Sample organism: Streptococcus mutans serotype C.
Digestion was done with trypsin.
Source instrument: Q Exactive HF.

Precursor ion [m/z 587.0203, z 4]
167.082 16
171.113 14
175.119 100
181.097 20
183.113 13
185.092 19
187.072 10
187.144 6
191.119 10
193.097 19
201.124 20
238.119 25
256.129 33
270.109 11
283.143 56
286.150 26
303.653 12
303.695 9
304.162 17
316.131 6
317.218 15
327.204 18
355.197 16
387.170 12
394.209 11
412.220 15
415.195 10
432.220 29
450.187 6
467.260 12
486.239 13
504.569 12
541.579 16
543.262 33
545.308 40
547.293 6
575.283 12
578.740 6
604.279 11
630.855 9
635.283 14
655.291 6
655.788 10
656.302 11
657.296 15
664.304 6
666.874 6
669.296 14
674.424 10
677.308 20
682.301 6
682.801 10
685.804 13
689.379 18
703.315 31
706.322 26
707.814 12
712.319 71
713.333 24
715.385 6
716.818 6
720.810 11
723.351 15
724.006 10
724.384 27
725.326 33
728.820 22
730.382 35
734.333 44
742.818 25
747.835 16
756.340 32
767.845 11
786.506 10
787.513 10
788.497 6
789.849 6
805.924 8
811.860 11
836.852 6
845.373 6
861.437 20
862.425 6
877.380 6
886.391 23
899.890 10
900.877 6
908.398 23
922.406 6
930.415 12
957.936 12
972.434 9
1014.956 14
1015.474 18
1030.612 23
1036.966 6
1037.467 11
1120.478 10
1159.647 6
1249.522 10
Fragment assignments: 175.119 = y1 +R, 304.162 = y2 +E, 432.220 = y3 +Q, 545.308 = y4 +L, 730.382 = y6 +GQ, 861.437 = y7 +M, 657.296 = y11++, 707.814 = y12++ +T, 756.340 = y13++ +P, 930.415 = y16++ +GYQ, 1015.474 = y18++ +AV, 316.131 = b3 +MPS, 387.170 = b4 +A, 486.239 = b5 +V, 543.262 = b6 +G, 706.322 = b7 +Y, 286.150 = y2-H2O, 415.195 = y3-NH3, 747.835 = y13-NH3++, 811.860 = y14-NH3++, 238.119 = int PSA-H2O, 256.129 = int PSA, 355.197 = int PSAV, 412.220 = int PSAVG, 575.283 = int PSAVGY
Best match: MPSAVGYQPTLATEMGQLQER with a calcium ion in place of two protons (+37.947 Da); the site is not settled (confidence 90%)
Taxon: Streptococcus mutans